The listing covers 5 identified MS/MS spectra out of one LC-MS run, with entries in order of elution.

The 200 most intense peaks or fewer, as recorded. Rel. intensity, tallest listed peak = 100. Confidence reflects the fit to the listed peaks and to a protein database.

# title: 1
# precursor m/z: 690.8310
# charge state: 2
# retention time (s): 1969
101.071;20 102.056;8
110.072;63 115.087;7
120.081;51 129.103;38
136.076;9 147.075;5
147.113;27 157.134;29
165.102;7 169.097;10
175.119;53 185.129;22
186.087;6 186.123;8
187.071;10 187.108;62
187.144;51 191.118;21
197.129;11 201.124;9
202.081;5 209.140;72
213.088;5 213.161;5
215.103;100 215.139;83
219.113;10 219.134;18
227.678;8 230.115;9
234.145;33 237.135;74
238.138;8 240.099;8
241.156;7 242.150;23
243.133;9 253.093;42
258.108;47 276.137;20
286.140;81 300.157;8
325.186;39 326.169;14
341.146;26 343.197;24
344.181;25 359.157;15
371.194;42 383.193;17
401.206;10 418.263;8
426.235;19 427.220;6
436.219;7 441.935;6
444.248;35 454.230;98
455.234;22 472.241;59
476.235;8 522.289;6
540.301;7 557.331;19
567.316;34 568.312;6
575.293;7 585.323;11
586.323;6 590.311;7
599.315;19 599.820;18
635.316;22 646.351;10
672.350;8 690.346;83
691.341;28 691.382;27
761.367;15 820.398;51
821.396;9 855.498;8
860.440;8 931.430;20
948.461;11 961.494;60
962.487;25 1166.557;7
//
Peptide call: DVAFQGQGC(cam)AISK, high, 99%
Matched intensity: 24% | Backbone bonds with an ion: 8 of 12 | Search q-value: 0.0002 | Source protein: SUF system FeS assembly protein, NifU family (MXAN_1157, Q1DD56) | Protein positions: 59-71 | Observed mass: 1379.647 Da | Stretches of unproven order: D1-V2, G6-Q7, G8-C9, A10-I11
Labelled peaks:
- b2+, 215.103
- b3+, 286.140
- a2+, 187.108
- y8+, 820.398
- imm F, 120.081
- y1-H2O+, 129.103
- y2+, 234.145
- y1+, 147.113
- y6+, 635.316
- y9-NH3+, 931.430
- imm Q, 101.071
- y9+, 948.461
- y8+ 13C, 821.396
- y4+, 418.263
- y11+, 1166.557

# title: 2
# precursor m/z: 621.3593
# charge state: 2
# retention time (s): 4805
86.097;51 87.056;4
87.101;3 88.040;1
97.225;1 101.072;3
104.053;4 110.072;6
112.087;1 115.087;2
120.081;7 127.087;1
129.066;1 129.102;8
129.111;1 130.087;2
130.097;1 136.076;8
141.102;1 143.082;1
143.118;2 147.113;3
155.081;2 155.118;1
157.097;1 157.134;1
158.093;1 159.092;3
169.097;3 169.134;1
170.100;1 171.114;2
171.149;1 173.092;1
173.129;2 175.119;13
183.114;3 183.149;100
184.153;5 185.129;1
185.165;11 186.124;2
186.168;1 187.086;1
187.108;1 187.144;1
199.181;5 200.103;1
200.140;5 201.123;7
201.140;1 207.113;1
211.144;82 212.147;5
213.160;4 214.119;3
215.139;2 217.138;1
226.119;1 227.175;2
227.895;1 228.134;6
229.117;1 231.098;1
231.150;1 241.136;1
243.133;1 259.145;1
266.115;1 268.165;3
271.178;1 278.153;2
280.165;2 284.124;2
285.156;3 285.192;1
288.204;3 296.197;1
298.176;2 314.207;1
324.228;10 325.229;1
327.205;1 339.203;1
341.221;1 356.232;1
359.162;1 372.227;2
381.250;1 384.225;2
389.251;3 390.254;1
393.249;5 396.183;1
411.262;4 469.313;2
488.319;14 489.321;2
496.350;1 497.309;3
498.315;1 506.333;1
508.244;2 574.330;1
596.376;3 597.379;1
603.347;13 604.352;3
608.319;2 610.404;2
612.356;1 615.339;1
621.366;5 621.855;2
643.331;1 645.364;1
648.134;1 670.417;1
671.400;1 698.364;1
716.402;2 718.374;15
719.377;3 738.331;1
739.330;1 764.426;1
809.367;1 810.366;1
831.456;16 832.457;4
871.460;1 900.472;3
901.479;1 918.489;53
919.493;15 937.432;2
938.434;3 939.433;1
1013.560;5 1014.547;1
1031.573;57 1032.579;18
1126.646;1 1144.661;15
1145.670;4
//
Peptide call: PLLSLDDVTLR, high, 99%
Matched intensity: 76% | Backbone bonds with an ion: 10 of 10 | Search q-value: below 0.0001 | Source protein: Iron ABC transporter, ATP-binding protein (MXAN_0772, Q1DE85) | Protein positions: 2-12 | Observed mass: 1240.704 Da | Stretches of unproven order: none
Labelled peaks:
- a2+, 183.149
- b2+, 211.144
- y9+, 1031.573
- y8+, 918.489
- imm L/I, 86.097
- y9+ 13C, 1032.579
- y7+, 831.456
- y6+, 718.374
- y8+ 13C, 919.493
- y10+, 1144.661
- y4+, 488.319
- y5+, 603.347
- y1+, 175.119
- b3+, 324.228
- internal LS, 201.123
- a2+ 13C, 184.153
- internal LL-CO, 199.181
- b4-H2O+, 393.249
- b2+ 13C, 212.147
- y9-H2O+, 1013.560
- b4+, 411.262
- y10+ 13C, 1145.670
- y7+ 13C, 832.457
- y2+, 288.204
- imm L/I 13C, 87.101
- y6+ 13C, 719.377
- internal LS-H2O, 183.114
- y5+ 13C, 604.352
- y8-H2O+, 900.472
- y3+, 389.251
- internal LS-CO, 173.129
- internal LL, 227.175
- internal TL, 215.139
- y4+ 13C, 489.321
- y3-NH3+, 372.227
- p-H2O++, 612.356
- y9-NH3+, 1014.547
- internal LD, 229.117
- imm D, 88.040
- y1-NH3+, 158.093
- b3+ 13C, 325.229
- y10-H2O+, 1126.646
- y8-H2O+ 13C, 901.479
- internal LLS, 314.207
- internal LLS-H2O, 296.197
- y3+ 13C, 390.254
- internal TL-CO, 187.144
- b5-H2O+, 506.333
- imm R-NH3, 112.087
- y2-NH3+, 271.178
Probably mixed in: LVGGVAVINVGAATETEMK (3+), giving y1+ 147.113, b2+ 213.160, y2+ 278.153, b4+ 327.205, b6+ 497.309, y4+ 508.244, b7+ 596.376, y6+ 738.331, y7+ 809.367, y9+ 937.432

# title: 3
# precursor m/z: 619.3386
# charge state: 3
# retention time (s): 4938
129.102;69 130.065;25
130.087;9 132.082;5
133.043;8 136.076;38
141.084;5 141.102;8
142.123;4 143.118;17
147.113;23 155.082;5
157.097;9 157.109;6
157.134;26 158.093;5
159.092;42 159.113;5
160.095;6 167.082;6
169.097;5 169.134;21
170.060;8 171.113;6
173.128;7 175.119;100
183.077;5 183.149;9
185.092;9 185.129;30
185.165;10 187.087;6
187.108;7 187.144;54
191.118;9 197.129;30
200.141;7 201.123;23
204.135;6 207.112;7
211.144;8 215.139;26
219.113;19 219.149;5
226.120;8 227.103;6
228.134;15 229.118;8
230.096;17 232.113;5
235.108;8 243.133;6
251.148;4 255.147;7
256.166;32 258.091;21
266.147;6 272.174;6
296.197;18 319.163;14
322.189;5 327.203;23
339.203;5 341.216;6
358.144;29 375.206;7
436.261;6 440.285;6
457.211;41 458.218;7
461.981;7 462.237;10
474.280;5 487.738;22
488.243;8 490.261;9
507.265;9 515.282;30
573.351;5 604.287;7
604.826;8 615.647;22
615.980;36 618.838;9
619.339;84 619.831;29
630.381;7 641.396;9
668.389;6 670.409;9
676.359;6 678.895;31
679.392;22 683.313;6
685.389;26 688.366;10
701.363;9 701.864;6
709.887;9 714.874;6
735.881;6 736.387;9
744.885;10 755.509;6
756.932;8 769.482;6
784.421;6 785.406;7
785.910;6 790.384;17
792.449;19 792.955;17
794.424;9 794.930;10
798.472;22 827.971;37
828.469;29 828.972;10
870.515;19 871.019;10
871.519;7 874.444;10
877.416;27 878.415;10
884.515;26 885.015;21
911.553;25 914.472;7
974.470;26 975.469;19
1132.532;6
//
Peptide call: TLPVVTLSAPSGGWTVDR, fairly high, 90%
Matched intensity: 26% | Backbone bonds with an ion: 7 of 17 | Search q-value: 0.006 | Source protein: DUF2135 domain-containing protein (MXAN_0582, Q1DES3) | Protein positions: 31-48 | Observed mass: 1854.994 Da | Stretches of unproven order: T1-L2, P3-L7, S8-A9, G12-W14, T15-D17
Labelled peaks:
- y1+, 175.119
- p+++, 619.339
- a2+, 187.144
- imm W, 159.092
- b2-H2O+, 197.129
- y8+, 877.416
- b2+, 215.139
- y9+, 974.470
- y9++, 487.738
- y9+ 13C, 975.469
- internal PVV, 296.197
- y7+, 790.384
- y8+ 13C, 878.415
- y4+, 490.261
- y9++ 13C, 488.243
- y11+, 1132.532
- y1-H2O+, 157.109
- imm W 13C, 160.095
- y1-NH3+, 158.093

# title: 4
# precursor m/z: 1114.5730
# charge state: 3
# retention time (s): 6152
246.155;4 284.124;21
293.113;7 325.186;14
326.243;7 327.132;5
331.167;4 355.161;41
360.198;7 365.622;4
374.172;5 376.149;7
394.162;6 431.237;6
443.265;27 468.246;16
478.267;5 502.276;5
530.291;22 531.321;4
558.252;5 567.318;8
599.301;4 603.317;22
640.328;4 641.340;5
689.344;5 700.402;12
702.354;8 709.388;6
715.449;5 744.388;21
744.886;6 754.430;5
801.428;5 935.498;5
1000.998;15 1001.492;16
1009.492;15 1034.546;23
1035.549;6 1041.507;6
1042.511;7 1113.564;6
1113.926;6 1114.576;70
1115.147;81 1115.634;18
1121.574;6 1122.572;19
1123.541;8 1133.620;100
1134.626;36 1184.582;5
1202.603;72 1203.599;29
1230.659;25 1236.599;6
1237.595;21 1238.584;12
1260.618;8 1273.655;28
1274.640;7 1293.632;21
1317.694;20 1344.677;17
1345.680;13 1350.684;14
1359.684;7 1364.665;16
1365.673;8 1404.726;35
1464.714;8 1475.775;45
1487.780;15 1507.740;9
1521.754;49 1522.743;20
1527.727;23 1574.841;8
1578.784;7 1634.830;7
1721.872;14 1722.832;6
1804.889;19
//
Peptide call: VPVQEGPVEVVPEGALYAYAAPEFEGLSPAQK, fairly high, 90%
Matched intensity: 45% | Backbone bonds with an ion: 13 of 31 | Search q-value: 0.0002 | Source protein: DUF3014 domain-containing protein (MXAN_3771, Q1D5X0) | Protein positions: 208-239 | Observed mass: 3340.697 Da | Stretches of unproven order: V1-E9, E13-A15, L16-Y17, P22-E25, G26-L27, P29-K32
Labelled peaks:
- b11+, 1133.620
- y11+, 1202.603
- p+++, 1114.576
- internal PEGA, 355.161
- b11+ 13C, 1134.626
- y11+ 13C, 1203.599
- y12+, 1273.655
- y4+, 443.265
- b12+, 1230.659
- b10+, 1034.546
- y5+, 530.291
- internal EGP, 284.124
- y13+, 1344.677
- internal PEGAL, 468.246
- b15+, 1487.780
- internal PVQ, 325.186
- y13+ 13C, 1345.680
- y7+, 700.402
- y14+, 1507.740
- y15+, 1578.784
- b10+ 13C, 1035.549
- b9+, 935.498
- y11-H2O+, 1184.582
- internal PEF, 374.172
Probably mixed in: VLIVDDVASSGDTLELATALAR (2+), giving y2+ 246.155, b3+ 326.243, y5+ 531.321, y7+ 715.449, b7+ 754.430, y13+ 1317.694, y14+ 1404.726, y15+ 1475.775, y16+ 1574.841, y18+ 1804.889

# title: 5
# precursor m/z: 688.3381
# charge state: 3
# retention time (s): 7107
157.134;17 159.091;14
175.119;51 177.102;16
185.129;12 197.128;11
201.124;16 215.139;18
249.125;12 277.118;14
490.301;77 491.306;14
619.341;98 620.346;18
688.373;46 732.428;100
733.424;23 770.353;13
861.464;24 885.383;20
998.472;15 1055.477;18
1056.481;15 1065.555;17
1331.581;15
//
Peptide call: GAIEDHFDIGFELETTLR, high, 99%
Matched intensity: 87% | Backbone bonds with an ion: 9 of 17 | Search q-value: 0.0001 | Source protein: UTP--glucose-1-phosphate uridylyltransferase (galU, Q1DCE1) | Protein positions: 70-87 | Observed mass: 2061.992 Da | Stretches of unproven order: G1-F7, T15-L17
Labelled peaks:
- y6+, 732.428
- y5+, 619.341
- y4+, 490.301
- y1+, 175.119
- y7+, 861.464
- y6+ 13C, 733.424
- b8+, 885.383
- internal TL, 215.139
- y5+ 13C, 620.346
- b10+, 1055.477
- internal AI-CO, 157.134
- y9+, 1065.555
- b9+, 998.472
- b10+ 13C, 1056.481
- b12+, 1331.581
- internal FE, 277.118
- y4+ 13C, 491.306
- b7+, 770.353
- internal AI, 185.129
- internal FE-CO, 249.125
- internal TL-H2O, 197.128

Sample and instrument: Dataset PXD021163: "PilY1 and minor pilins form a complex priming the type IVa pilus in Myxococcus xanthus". Species sampled: Myxococcus xanthus DK 1622. Sample conditions: strain: DK1622 derivative. Enzymatic digestion was performed using trypsin. Instrument used: Q Exactive.